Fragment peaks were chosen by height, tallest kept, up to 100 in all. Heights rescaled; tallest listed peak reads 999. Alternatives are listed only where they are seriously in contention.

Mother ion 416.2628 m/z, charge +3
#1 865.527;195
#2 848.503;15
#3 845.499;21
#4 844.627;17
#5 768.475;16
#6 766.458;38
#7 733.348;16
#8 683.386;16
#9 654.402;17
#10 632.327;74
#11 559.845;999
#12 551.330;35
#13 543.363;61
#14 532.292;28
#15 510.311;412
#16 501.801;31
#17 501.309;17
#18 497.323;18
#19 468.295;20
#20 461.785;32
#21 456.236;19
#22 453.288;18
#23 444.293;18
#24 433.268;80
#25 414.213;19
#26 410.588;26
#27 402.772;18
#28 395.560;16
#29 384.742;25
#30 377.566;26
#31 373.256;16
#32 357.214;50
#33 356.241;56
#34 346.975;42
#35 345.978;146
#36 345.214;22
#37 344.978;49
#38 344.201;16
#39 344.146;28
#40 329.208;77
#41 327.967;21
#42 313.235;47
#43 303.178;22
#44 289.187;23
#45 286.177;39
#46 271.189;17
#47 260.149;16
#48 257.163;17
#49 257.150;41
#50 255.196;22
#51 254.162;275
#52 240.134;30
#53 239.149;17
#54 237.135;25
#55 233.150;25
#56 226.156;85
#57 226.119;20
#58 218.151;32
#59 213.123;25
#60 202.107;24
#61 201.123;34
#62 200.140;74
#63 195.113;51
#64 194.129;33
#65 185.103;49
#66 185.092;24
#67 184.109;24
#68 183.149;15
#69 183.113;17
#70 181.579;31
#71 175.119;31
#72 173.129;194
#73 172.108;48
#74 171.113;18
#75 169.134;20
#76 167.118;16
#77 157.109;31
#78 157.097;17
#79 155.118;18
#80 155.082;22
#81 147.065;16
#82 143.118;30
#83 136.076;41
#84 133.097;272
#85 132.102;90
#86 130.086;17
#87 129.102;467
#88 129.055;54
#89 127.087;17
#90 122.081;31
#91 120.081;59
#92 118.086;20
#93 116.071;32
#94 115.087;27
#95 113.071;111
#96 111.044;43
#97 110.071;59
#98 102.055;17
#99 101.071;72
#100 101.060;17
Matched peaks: 118.086 = y1, 373.256 = y3, 543.363 = y5, 768.475 = y7, 384.742 = y7^2+, 865.527 = y8, 433.268 = y8^2+, 559.845 = y10^2+, 226.156 = b2, 257.163 = y2-NH3, 654.402 = y6-NH3, 848.503 = y8-NH3, 551.330 = y10-NH3^2+, 344.201 = b6-NH3^2+, 410.588 = parent-NH3^3+, 101.071 = Q immonium
Best hit: KPRPPQGLVRV (prob. 0.99)
Elemental formula: C56H99N19O13 | Calculated mass: 1245.7670 Da | Precursor mass error: -0.3 ppm | Bond coverage: 7 of 10 | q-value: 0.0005 | Neutral mass: 1245.767 Da

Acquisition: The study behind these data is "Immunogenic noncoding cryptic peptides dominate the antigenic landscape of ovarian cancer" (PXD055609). Sample: Homo sapiens. Sample details: clinical group: metastatic ovarian cancer; extract: HLA class I immunopeptidome. Measurement was carried out with no protease digestion. Instrument used: Orbitrap Eclipse. Fragmentation used: HCD.